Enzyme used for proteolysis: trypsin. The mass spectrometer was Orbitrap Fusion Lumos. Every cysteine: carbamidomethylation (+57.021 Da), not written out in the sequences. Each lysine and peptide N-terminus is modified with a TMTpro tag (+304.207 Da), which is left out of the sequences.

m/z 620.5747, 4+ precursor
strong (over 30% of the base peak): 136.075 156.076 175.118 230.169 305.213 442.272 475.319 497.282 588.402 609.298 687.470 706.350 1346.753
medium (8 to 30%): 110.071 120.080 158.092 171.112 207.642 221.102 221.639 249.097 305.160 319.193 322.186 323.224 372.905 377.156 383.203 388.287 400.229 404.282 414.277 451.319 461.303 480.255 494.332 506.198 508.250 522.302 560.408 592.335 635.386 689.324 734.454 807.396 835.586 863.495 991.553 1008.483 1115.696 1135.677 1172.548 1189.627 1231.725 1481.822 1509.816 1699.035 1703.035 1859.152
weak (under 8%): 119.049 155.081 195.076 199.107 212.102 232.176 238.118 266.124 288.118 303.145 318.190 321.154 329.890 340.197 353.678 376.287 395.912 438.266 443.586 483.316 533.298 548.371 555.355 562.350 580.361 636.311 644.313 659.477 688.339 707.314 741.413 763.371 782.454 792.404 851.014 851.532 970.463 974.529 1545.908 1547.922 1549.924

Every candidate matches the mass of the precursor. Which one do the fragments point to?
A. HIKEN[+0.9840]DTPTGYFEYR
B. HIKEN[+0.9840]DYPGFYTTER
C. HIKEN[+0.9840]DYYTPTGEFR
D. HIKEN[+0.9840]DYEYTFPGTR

Answer: C (HIKEN[+0.9840]DYYTPTGEFR).

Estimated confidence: 0.95
Assignments:
b6: 1346.753
y6: 706.350
immonium Y: 136.075
b1: 442.272
whole tag: 305.213
y5: 609.298
y1: 175.118
immonium H: 110.071
y2: 322.186
b5: 1231.725
y7: 807.396
b7: 1509.816
b1(2+): 221.639
y4: 508.250
a1: 414.277
b3(2+): 494.332
a7: 1481.822
y1-NH3: 158.092
y6-NH3: 689.324
b4(3+): 372.905
immonium F: 120.080
y2-NH3: 305.160
y6(2+): 353.678
b3(3+): 329.890
y8: 970.463
b2: 555.355
int. KEN[+0.9840]D: 792.404
y6-H2O: 688.339
int. TGE: 288.118